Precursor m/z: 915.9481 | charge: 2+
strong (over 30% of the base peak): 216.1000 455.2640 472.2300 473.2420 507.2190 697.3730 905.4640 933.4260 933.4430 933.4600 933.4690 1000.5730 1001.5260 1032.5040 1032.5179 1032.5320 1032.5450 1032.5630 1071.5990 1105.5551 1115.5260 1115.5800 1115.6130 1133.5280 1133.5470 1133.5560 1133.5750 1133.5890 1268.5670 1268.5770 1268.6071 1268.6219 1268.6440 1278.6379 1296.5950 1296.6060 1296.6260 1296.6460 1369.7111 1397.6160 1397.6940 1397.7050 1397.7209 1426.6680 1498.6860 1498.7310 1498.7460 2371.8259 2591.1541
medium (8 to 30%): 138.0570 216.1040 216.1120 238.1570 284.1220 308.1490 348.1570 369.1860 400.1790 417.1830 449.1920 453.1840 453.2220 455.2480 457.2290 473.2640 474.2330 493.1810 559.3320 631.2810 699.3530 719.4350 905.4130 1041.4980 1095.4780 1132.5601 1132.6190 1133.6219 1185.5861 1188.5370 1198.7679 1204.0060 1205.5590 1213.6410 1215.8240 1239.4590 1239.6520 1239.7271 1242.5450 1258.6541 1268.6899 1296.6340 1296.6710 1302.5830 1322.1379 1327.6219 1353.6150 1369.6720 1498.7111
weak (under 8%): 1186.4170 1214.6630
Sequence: (-17.03)-QPVGPERGEVTYTTSQV [highly likely]
Mods: cyclisation to pyroglutamate on the N-terminus
Chemical formula: C79H123N21O29
Calculated mass: 1829.8796 Da
Matched intensity: 14%
Order taken from the database: Q1-P5, E6-E9, S15-V17
Identified fragments:
- y12+, 1369.6720
- b9+, 933.4430
- b10+, 1032.5040
- b11+, 1133.5560
- b12+, 1296.6260
- b13+, 1397.6940
- b14+, 1498.7111
- b4-NH3+, 348.1570
- b11-H2O+, 1115.5260
- a12+, 1268.6219

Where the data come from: Sample: Homo sapiens. Conditions of this sample: run type: fraction series; strain: IHW09043; material: HLA-homozygous B lymphoblastoid cells; medium: RPMI with 15% fetal bovine serum and sodium pyruvate; extract: HLA-DQ-bound peptides (SPVL3 antibody affinity eluate); fraction: RP-HPLC fraction 18. The analysis was done without digesting the sample with a protease. Which instrument? TripleTOF 5600.